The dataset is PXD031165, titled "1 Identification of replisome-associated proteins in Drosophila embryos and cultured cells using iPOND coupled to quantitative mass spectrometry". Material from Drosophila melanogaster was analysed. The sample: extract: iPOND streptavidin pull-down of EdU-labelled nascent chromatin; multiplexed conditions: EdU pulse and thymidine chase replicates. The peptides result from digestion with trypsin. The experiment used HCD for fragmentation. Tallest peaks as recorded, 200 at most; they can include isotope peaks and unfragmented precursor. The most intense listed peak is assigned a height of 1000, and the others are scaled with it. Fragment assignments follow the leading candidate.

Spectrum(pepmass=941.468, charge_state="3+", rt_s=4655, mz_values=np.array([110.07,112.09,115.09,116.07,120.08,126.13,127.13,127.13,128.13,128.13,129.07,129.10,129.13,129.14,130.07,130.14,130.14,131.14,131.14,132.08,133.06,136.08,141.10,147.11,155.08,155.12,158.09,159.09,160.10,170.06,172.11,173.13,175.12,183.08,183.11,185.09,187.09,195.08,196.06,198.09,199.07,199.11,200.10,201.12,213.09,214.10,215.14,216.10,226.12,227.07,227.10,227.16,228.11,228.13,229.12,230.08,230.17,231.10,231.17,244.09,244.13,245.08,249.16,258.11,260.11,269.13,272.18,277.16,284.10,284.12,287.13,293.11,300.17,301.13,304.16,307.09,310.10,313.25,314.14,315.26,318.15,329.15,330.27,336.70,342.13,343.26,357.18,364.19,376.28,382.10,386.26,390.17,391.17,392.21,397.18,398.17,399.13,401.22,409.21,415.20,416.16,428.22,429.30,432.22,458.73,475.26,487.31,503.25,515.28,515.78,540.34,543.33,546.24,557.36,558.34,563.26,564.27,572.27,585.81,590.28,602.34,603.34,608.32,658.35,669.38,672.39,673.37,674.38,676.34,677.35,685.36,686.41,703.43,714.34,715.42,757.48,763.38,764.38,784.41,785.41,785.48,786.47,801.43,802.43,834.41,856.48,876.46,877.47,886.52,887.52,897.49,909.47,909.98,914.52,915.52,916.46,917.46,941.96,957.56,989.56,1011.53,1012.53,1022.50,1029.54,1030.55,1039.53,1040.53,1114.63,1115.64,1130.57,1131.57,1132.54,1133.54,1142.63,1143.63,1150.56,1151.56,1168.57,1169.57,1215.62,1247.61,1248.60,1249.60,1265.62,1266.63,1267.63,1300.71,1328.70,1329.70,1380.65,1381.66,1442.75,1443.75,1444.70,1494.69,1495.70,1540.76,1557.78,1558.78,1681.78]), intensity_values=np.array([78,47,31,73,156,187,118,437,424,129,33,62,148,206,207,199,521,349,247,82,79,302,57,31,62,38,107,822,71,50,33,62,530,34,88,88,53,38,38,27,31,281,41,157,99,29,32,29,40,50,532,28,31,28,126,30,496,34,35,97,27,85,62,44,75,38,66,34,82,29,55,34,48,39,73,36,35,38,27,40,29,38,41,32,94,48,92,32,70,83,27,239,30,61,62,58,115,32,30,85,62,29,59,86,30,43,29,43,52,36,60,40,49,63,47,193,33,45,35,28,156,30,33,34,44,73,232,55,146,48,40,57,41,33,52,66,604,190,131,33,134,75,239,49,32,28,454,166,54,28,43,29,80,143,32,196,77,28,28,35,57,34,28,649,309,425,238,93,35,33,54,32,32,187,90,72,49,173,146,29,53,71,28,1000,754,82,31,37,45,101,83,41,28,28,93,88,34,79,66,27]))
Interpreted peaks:
- y1, 175.12
- y2, 304.16
- y3, 432.22
- y4, 563.26
- y5, 676.34
- y6, 763.38
- y7, 876.46
- y8, 1039.53
- y9, 1168.57
- y10, 1265.62
- y11, 1380.65
- y12, 1494.69
- b2, 229.12
- b3, 357.18
- b4, 428.22
- b5, 785.48
- b6, 914.52
- b7, 1029.54
- b7(2+), 515.28
- b8, 1142.63
- b9, 1328.70
- b10, 1442.75
- b11, 1557.78
- b17(2+), 1130.57
- y1-NH3, 158.09
- y2-NH3, 287.13
- y3-NH3, 415.20
- y4-NH3, 546.24
- y8-NH3, 1022.50
- y9-H2O, 1150.56
- y10-H2O, 1247.61
- y10-NH3, 1248.60
- b6-NH3, 897.49
- b7-H2O, 1011.53
- b11-NH3, 1540.76
- a2, 201.12
- a5, 757.48
- a6, 886.52
- a8, 1114.63
- a9, 1300.71
- internal QA-CO, 172.11
- internal DP-CO, 185.09
- internal PE-CO, 199.11
- internal QA, 200.10
- internal DP, 213.09
- internal DQ-CO, 216.10
- internal ED-H2O, 227.07
- internal PE, 227.10
- internal ND, 230.08
- internal DQ, 244.09
- internal ED, 245.08
- internal YL-CO, 249.16
- internal QE, 258.11
- internal MQ, 260.11
- internal LW-CO, 272.18
- internal YL, 277.16
- internal EY, 293.11
- internal LW, 300.17
- internal WN, 301.13
- internal DPE, 342.13
- internal YLS, 364.19
- internal PEY, 390.17
- internal WND, 416.16
- internal AK(+229.16), 429.30
- internal K(+229.16)E, 487.31
- internal PEYL, 503.25
- internal AK(+229.16)E-H2O, 540.34
- internal QAK(+229.16), 557.36
- internal AK(+229.16)E, 558.34
- internal PEYLS, 590.28
- internal K(+229.16)ED, 602.34
- internal DQAK(+229.16), 672.39
- internal AK(+229.16)ED, 673.37
- internal QAK(+229.16)E, 686.41
- internal K(+229.16)EDL, 715.42
- imm(R-NH3), 112.09
- imm(Y), 136.08
- imm(W), 159.09
- whole tag, 230.17
- reporter ion, 126.13
- reporter ion, 127.13
- reporter ion, 127.13
- reporter ion, 128.13
- reporter ion, 128.13
- reporter ion, 129.13
- reporter ion, 129.14
- reporter ion, 130.14
- reporter ion, 130.14
- reporter ion, 131.14
- reporter ion, 131.14
- imm(W) M+1, 160.10
- internal PE M+1, 228.11
- whole tag M+1, 231.17
- internal PEY M+1, 391.17
- b7(2+) M+1, 515.78
- y4 M+1, 564.27
- internal K(+229.16)ED M+1, 603.34
- internal AK(+229.16)ED M+1, 674.38
- y5 M+1, 677.35
- y6 M+1, 764.38
- y7 M+1, 877.47
- a6 M+1, 887.52
- b6 M+1, 915.52
- b7-H2O M+1, 1012.53
- b7 M+1, 1030.55
- y8 M+1, 1040.53
- a8 M+1, 1115.64
- b8 M+1, 1143.63
- y9-H2O M+1, 1151.56
- y9 M+1, 1169.57
- y10-NH3 M+1, 1249.60
- y10 M+1, 1266.63
- y10 M+2, 1267.63
- b9 M+1, 1329.70
- y11 M+1, 1381.66
- b10 M+1, 1443.75
- y12 M+1, 1495.70
- b11 M+1, 1558.78
What it could be: {"IDQAK(+229.16)EDLWNDPEYLSLMQER": "near certain, 99%"}
Elemental formula: C121[13C]4H193N30[15N]O41S
Calculated mass: 2821.3795 Da
Explained intensity: 80%
Backbone bonds with an ion: 19 of 20
Protein: Protein NipSnap (Nipsnap, Q9VXK0)
Residues: 124-144
Species: Drosophila melanogaster